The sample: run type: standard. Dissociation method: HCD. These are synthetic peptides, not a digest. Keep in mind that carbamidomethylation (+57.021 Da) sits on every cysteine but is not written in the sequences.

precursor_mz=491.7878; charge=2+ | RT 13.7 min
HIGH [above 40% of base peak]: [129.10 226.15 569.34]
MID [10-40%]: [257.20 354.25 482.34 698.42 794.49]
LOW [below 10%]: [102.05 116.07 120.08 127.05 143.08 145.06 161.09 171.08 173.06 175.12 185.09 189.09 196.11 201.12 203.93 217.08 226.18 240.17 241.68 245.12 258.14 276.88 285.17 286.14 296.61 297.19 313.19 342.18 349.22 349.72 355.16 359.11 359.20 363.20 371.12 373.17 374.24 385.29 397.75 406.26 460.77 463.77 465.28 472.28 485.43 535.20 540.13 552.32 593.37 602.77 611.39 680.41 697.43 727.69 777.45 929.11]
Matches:
1. TSPKPLPSR	99%
Modifications: none; Mass error: +0.3 ppm; Explained intensity: 35%
Marked peaks:
569.34 → y5
794.49 → y7
161.09 → a2
342.18 → y3-NH3
359.20 → y3
697.43 → y6
189.09 → b2
397.75 → y7 2+
175.12 → y1
286.14 → b3
552.32 → y5-NH3
349.22 → y6 2+
680.41 → y6-NH3
285.17 → y5 2+
472.28 → y4
313.19 → internal SPK
245.12 → y2-NH3
171.08 → b2-H2O
258.14 → a3